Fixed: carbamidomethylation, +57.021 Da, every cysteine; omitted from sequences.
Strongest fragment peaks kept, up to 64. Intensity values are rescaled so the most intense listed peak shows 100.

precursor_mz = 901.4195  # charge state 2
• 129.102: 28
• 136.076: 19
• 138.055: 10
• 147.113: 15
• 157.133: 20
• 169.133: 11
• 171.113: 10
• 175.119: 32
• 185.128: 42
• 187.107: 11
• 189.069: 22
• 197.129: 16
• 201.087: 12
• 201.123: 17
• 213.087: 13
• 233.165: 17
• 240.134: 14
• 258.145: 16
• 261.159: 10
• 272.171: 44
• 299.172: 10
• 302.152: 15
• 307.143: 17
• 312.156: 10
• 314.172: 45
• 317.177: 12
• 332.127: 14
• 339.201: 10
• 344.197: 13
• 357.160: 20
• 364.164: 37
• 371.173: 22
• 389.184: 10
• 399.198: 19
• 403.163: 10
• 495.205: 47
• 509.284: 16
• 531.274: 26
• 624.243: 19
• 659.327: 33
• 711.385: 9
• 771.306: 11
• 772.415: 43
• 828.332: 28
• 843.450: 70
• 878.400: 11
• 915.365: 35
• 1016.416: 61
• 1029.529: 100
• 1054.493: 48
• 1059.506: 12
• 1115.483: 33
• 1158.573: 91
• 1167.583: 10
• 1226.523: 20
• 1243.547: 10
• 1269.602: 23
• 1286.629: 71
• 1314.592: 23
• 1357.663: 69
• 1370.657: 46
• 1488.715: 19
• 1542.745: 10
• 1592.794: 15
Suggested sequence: MGLSVAQVTSGFEMGCK
Match confidence: near certain, 99%
Mods: only the fixed ones; Molecular formula: C75H124N20O25S3; Monoisotopic mass: 1800.8209 Da; Mass error: +2.0 ppm; Explained intensity: 30%; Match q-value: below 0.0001; Source protein: T-complex protein 1 subunit theta (G4VPS5); Position in protein: 121-137; Protein's organism: Schistosoma mansoni; Order taken from the database: M1-G2
Interpreted peaks: 129.102 -> y1-H2O | 147.113 -> y1 | 189.069 -> b2 | 240.134 -> int GLS-H2O | 258.145 -> int GLS | 299.172 -> int VAQ | 302.152 -> b3 | 307.143 -> y2 | 364.164 -> y3 | 371.173 -> b4-H2O | 389.184 -> b4 | 495.205 -> y4 | 624.243 -> y5 | 771.306 -> y6 | 828.332 -> y7 | 915.365 -> y8 | 1016.416 -> y9 | 1115.483 -> y10 | 1226.523 -> y11-NH3 | 1243.547 -> y11 | 1314.592 -> y12
Another precursor seems to contribute: LAEMAQEWALQCVPR, 2+, precursor 901.44. Ions: 175.119 -> y1 | 185.128 -> b2 | 272.171 -> y2 | 314.172 -> b3 | 659.327 -> y5 | 772.415 -> y6 | 843.450 -> y7 | 1029.529 -> y8 | 1158.573 -> y9 | 1286.629 -> y10 | 1357.663 -> y11

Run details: Biological source: Schistosoma mansoni. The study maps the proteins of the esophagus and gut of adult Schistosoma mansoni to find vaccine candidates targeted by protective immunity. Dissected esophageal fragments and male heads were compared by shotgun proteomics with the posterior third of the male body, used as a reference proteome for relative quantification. Proteins were cut into peptides with trypsin.